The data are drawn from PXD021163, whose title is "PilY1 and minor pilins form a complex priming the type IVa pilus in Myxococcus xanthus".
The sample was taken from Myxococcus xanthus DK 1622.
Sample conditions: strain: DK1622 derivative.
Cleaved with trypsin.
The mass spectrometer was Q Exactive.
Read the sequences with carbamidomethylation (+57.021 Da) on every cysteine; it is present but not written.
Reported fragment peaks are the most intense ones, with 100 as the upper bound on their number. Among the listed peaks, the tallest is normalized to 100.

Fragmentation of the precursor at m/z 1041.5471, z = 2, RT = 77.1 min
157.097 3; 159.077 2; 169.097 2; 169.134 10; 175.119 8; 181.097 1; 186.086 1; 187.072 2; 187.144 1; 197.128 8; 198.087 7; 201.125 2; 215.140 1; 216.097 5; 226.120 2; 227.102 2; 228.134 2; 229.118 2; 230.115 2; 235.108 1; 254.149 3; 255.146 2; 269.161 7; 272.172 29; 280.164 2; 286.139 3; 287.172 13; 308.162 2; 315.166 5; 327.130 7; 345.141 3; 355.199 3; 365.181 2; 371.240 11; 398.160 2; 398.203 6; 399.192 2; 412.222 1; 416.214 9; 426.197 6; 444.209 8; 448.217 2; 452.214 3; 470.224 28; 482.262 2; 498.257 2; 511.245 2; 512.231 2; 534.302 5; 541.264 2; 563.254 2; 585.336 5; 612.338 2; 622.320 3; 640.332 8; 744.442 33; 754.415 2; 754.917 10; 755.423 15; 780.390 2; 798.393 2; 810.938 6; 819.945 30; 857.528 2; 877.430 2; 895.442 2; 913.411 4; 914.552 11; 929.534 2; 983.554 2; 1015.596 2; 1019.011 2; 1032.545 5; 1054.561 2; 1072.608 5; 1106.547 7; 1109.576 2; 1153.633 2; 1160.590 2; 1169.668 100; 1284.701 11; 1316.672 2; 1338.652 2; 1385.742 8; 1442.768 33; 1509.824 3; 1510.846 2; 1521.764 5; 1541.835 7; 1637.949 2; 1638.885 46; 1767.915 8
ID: GTGVEPVGTDPGTGLPLYVPR
Est. probability: 0.99
Elemental formula: C93H148N24O30 | Calculated monoisotopic mass: 2081.0793 Da | Mass error: +0.2 ppm | Cleavages seen: 18 of 20 | Protein's organism: Myxococcus xanthus | Neutral mass: 2081.080 Da | Residues the ladder does not order: G1-T2, P16-L17
Peak identities: 157.097 (int GV), 159.077 (b2), 169.134 (int PV-CO), 175.119 (y1), 197.128 (int PV), 198.087 (b3-H2O), 201.125 (int VE-CO), 216.097 (b3), 227.102 (int EP), 229.118 (int VE), 254.149 (int PVG), 255.146 (y2-NH3), 272.172 (y2), 286.139 (int GVE), 287.172 (a4), 315.166 (b4), 355.199 (int PVGT), 371.240 (y3), 416.214 (a5), 426.197 (b5-H2O), 444.209 (b5), 470.224 (int PVGTD), 534.302 (y4), 541.264 (b6), 585.336 (y11++), 612.338 (a7), 622.320 (b7-H2O), 640.332 (b7), 744.442 (y6), 780.390 (b9-H2O), 798.393 (b9), 810.938 (y16-H2O++), 819.945 (y16++), 857.528 (y7), 914.552 (y8), 1015.596 (y9), 1032.545 (precursor-H2O++), 1072.608 (y10), 1169.668 (y11), 1284.701 (y12), 1338.652 (b15), 1385.742 (y13), 1442.768 (y14), 1541.835 (y15), 1638.885 (y16), 1767.915 (y17)